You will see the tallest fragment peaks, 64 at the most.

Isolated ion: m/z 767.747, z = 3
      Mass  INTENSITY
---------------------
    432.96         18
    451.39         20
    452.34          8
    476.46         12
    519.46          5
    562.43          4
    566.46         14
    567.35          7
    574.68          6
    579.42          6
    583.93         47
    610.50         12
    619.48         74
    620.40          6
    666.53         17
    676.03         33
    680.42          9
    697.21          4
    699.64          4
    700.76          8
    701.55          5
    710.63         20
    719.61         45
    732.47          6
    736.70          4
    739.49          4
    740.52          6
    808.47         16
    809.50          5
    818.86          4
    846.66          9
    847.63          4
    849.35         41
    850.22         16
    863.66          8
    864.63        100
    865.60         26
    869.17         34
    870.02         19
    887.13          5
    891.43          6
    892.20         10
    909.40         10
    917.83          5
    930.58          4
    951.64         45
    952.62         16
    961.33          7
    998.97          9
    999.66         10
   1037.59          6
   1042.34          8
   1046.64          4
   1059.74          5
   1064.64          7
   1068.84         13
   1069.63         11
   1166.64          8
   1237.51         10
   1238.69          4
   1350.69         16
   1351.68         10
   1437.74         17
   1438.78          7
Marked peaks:
y5++	432.96
y1+	451.39
y6++	476.46
y2-NH3+	562.43
b2+	567.35
y2+	579.42
b7++	583.93
b8-H2O++	610.50
b8++	619.48
y3+	666.53
b9++	676.03
b3+	680.42
y10++	697.21
b10-H2O++	710.63
b10++	719.61
b4+	808.47
y5+	864.63
y5+ 13C	865.60
b5-H2O+	891.43
b5+	909.40
y6+	951.64
y6+ 13C	952.62
b6+	1037.59
y7-H2O+	1046.64
y7+	1064.64
b7+	1166.64
b9+	1350.69
b9+ 13C	1351.68
b10+	1437.74
b10+ 13C	1438.78
Proposed peptide: [iTRAQ8plex]-M[Oxidation]DIQTQEALSPTSQK[iTRAQ8plex] - 0.99
Calculated monoisotopic mass: 2300.2143 Da | Bonds covered: 12 of 14 | Order taken from the database: M1-D2, P11-T12

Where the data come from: In terms of species, the sample is from Rattus rattus. Sample details: material: INS-1E insulinoma cells; strain: INS-1E. The sample was digested using trypsin. Note that the data were acquired on LTQ Orbitrap Velos with CID fragmentation. MS2 resolution: low (0.5 m/z tolerance).